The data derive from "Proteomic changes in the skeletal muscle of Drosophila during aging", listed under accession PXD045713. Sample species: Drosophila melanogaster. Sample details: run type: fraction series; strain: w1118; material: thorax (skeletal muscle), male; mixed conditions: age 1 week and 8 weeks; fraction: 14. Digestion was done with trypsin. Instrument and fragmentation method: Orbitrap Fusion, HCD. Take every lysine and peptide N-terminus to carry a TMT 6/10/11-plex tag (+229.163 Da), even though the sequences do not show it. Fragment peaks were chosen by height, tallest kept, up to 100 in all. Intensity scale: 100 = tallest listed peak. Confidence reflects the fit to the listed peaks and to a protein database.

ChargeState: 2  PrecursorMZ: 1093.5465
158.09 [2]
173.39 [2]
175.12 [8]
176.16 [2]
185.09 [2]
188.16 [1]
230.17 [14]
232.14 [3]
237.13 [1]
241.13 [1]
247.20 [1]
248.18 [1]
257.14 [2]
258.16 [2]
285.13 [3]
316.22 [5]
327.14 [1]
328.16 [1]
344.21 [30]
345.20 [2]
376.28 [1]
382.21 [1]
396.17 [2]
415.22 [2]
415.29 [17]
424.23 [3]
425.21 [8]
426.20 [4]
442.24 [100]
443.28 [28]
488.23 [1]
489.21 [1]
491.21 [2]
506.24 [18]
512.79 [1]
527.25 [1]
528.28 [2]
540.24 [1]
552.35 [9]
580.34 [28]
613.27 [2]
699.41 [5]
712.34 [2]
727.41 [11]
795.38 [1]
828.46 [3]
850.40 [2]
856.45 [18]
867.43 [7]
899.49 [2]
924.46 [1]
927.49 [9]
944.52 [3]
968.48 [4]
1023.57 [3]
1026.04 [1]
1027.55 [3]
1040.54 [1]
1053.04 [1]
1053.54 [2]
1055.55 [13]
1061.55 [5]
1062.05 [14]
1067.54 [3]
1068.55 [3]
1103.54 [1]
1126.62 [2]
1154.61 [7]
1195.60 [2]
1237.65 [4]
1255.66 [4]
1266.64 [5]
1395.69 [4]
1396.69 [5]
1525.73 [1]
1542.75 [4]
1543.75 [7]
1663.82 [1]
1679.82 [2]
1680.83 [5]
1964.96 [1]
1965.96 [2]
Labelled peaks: y1 +R 175.12; y4 +PSM[Oxidation] 506.24; b1 +N 344.21; b2 +V 443.28; b3 +H 580.34; b4 +F 727.41; b5 +E 856.45; b6 +A 927.49; b7 +Q 1055.55; b8 +V 1154.61; b9 +T 1255.66; y1-NH3 158.09; y2-CH4SO 258.16; y4-CH4SO 442.24; y4-H2O 488.23; y4-NH3 489.21; y8-CH4SO 867.43; y9-CH4SO 968.48; y10-CH4SO 1067.54; y11-CH4SO 1195.60; y12-CH4SO 1266.64; y13-CH4SO 1395.69; y14-CH4SO 1542.75; y15-CH4SO 1679.82; b9-H2O 1237.65; b13-NH3 1663.82; b15-NH3 2+ 924.46; a1 316.22; a2 415.29; a3 552.35; a4 699.41; a5 828.46; a6 899.49; a7 1027.55; a8 1126.62; precursor-CH4SO 2+ 1061.55; PS internal 185.09; VH internal 237.13; HF-CO internal 257.14; HF internal 285.13; PVND internal 426.20; tag ion 230.17; y10-CH4SO isotope 1068.55; y13-CH4SO isotope 1396.69
Putative peptide: NVHFEAQVTPVNDPSM[Oxidation]R
Confidence: 0.99
Close rivals: none found
Precursor mass error: -0.2 ppm
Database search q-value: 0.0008
Precursor neutral mass: 2185.078 Da
Order taken from the database: P10-D13, P14-M16